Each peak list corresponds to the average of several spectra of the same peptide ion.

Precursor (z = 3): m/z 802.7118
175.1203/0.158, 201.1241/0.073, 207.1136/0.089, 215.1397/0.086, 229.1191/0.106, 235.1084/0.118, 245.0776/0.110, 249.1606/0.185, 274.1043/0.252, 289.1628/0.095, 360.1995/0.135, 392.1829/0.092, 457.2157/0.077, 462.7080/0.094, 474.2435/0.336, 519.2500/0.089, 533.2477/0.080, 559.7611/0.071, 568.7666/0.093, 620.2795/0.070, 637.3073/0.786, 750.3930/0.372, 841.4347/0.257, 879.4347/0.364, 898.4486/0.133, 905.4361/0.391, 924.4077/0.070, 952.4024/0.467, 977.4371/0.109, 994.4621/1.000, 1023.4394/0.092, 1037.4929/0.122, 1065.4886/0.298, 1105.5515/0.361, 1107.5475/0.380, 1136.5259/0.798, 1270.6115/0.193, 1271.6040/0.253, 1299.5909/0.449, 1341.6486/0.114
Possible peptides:
* TTEERDGYIAYIDELYNANR (99%)
Modifications: none; Elemental formula: C104H156N28O38
Fragment matches: y1 at 175.1203, internal-ID-CO at 201.1241, internal-AY-CO at 207.1136, internal-ID at 229.1191, internal-AY at 235.1084, internal-DE at 245.0776, y2 at 289.1628, y3 at 360.1995, internal-YID at 392.1829, y4-NH3 at 457.2157, y4 at 474.2435, b9++ at 533.2477, b10-H2O++ at 559.7611, b10++ at 568.7666, y5-NH3 at 620.2795, y5 at 637.3073, y6 at 750.3930, y7 at 879.4347, a8 at 924.4077, b8 at 952.4024, y8-NH3 at 977.4371, y8 at 994.4621, a9 at 1037.4929, b9 at 1065.4886, y9 at 1107.5475, b10 at 1136.5259, y10 at 1270.6115, a11 at 1271.6040, b11 at 1299.5909, y11 at 1341.6486

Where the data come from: The sample derives from Escherichia coli. Fragmentation = HCD.